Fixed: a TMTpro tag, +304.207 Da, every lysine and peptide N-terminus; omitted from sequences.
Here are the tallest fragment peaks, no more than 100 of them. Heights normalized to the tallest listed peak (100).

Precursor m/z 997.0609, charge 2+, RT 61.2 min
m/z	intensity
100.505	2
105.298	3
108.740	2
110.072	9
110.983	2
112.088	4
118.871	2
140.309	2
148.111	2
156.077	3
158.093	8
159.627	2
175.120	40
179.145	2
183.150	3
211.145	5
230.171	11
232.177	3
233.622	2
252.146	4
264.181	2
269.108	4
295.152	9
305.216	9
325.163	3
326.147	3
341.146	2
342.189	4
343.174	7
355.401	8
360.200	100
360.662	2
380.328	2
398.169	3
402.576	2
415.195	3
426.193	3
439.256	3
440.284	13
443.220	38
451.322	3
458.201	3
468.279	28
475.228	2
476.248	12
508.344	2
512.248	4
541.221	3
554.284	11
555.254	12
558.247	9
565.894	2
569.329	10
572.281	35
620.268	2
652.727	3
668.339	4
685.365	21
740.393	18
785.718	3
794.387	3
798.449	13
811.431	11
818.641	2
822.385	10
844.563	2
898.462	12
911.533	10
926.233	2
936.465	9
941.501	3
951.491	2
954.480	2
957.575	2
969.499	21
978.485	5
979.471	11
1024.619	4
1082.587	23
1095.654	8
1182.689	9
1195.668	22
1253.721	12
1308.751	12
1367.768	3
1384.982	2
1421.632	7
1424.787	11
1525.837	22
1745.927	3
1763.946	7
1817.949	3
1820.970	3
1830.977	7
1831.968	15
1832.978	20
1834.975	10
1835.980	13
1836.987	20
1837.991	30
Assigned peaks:
175.120 y1
360.200 y3
475.228 y4
572.281 y5
685.365 y6
798.449 y7
911.533 y8
1024.619 y9
1095.654 y10
1182.689 y11
1253.721 y12
1367.768 y13
1424.787 y14
1525.837 y15
468.279 b1
569.329 b2
740.393 b4
811.431 b5
898.462 b6
969.499 b7
1082.587 b8
1195.668 b9
1308.751 b10
158.093 y1-NH3
342.189 y3-H2O
343.174 y3-NH3
458.201 y4-NH3
555.254 y5-NH3
668.339 y6-NH3
951.491 b7-H2O
440.284 a1
941.501 a7
183.150 int LP-CO
211.145 int LP
341.146 int PDQ
398.169 int PDQG
439.256 int ILPD
112.088 immonium R-NH3
305.216 whole tag
Sequence: YTGNASALLILPDQGR - 99%
Elemental formula: C82[13C]7H146N22[15N]2O27; Matched intensity: 59%; Backbone bonds with an ion: 14 of 15; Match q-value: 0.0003

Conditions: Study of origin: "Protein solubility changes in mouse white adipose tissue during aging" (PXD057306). The biological material was derived from Mus musculus. The study examines how protein solubility (the insoluble proteome) changes in mouse white adipose tissue with aging. Soluble and insoluble tissue fractions were labeled with 18-plex TMT, pooled into one mix, and analyzed as a series of basic pH reverse phase fractions. Experimental condition: run type: fraction series; material: white adipose tissue; fraction: basic pH reverse phase fraction 40. The protein sample was treated with trypsin for digestion. Instrument: Q Exactive HF; fragmentation: HCD.